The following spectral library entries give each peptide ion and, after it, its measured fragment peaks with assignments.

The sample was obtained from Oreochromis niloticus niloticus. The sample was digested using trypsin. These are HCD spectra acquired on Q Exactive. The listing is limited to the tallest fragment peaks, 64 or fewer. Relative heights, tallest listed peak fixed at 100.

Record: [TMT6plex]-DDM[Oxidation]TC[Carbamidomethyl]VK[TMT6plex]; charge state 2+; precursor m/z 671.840
159.133	1	?
173.150	1	?
176.160	3	?
186.153	1	?
188.160	3	?
230.171	23	whole tag
248.181	2	?
273.213	4	?
301.208	3	?
317.203	5	a1
331.218	1	?
345.198	6	b1
376.276	11	y1
388.241	1	?
432.230	10	a2
460.225	13	b2
475.345	3	y2
522.283	2	?
543.263	2	b3-CH4SO
570.383	2	?
581.332	1	?
590.299	1	?
613.862	1	?
617.830	2	?
630.838	3	?
631.880	2	?
635.377	8	y3
639.342	9	?
639.844	100	parent-CH4SO(2+)
644.309	1	b4-CH4SO
648.307	1	?
662.837	3	parent-H2O(2+)
664.331	4	?
675.353	2	?
736.425	3	y4
744.393	2	?
804.343	3	b5-CH4SO
819.461	6	y5-CH4SO
903.408	3	b6-CH4SO
921.418	1	?
934.489	3	y6-CH4SO
1043.562	2	?
1049.517	2	?
1103.538	1	?
1120.552	16	?
1184.550	4	?
1189.576	1	?
Probability correct: 99%

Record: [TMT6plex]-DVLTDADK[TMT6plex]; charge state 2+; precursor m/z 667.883
100.097	1	?
101.101	3	?
110.072	8	?
136.076	1	?
159.133	4	?
167.056	1	?
173.150	5	?
175.119	6	?
175.157	4	?
176.160	11	?
188.160	11	?
218.150	3	?
229.167	4	?
230.171	88	whole tag
248.181	8	?
273.213	14	?
282.109	3	?
285.010	3	?
330.270	3	?
344.196	4	?
345.198	71	b1
359.029	10	?
375.274	5	?
376.276	100	y1
404.214	2	?
416.271	27	a2
433.299	1	?
437.218	3	?
444.267	49	b2
475.345	1	?
490.319	4	?
491.304	13	y2
503.268	2	?
529.358	5	a3
557.351	30	b3
561.336	3	?
562.341	47	y3
614.370	1	?
619.363	4	?
620.291	3	?
640.387	1	b4-H2O
645.870	6	?
658.398	9	b4
658.879	9	parent-H2O(2+)
677.367	15	y4
755.419	2	b5-H2O
772.422	1	?
773.426	48	b5
777.415	1	?
778.416	27	y5
786.430	1	?
844.463	5	b6
846.491	2	?
891.501	19	y6
958.488	1	?
959.490	32	b7
977.499	9	?
990.567	12	y7
1105.594	10	?
1158.619	5	?
1159.616	6	?
1175.639	1	?
1176.633	46	?
1177.633	47	?
Probability correct: 99%

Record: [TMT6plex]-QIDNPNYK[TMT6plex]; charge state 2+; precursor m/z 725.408
136.076	2	imm(Y)
156.123	2	?
159.133	2	?
173.150	8	?
175.156	6	?
176.160	9	?
186.153	6	?
188.160	10	?
212.103	7	int NP
229.166	3	?
230.170	100	whole tag
247.196	7	?
248.180	8	?
255.145	3	?
313.244	2	?
315.260	5	?
330.234	24	a1
343.253	3	?
357.226	2	?
358.228	62	b1
375.166	2	int PNY
376.275	26	y1
414.292	3	?
443.317	8	a2
471.313	16	b2
488.339	2	?
514.355	2	?
539.339	16	y2
585.338	2	?
586.340	63	b3
593.312	2	?
595.318	2	?
636.354	3	y3-NH3
653.382	6	y3
672.388	4	a4
683.356	4	b4-NH3
700.383	32	b4
704.374	3	?
716.397	4	parent-H2O(2+)
716.897	17	parent-NH3(2+)
732.423	2	y4-H2O
750.435	45	y4
797.438	3	b5
847.450	5	y5-NH3
864.477	28	y5
875.425	2	?
911.478	7	b6
962.478	2	y6-NH3
979.502	12	y6
990.475	2	?
1046.547	4	a7
1074.543	4	b7
1092.585	10	y7
1109.517	4	?
1220.651	4	?
1274.664	3	?
1275.662	5	?
1276.665	6	?
1277.669	7	?
1291.682	15	?
1292.685	19	?
1294.693	19	?
1296.677	7	?
1297.662	2	?
Probability correct: 99%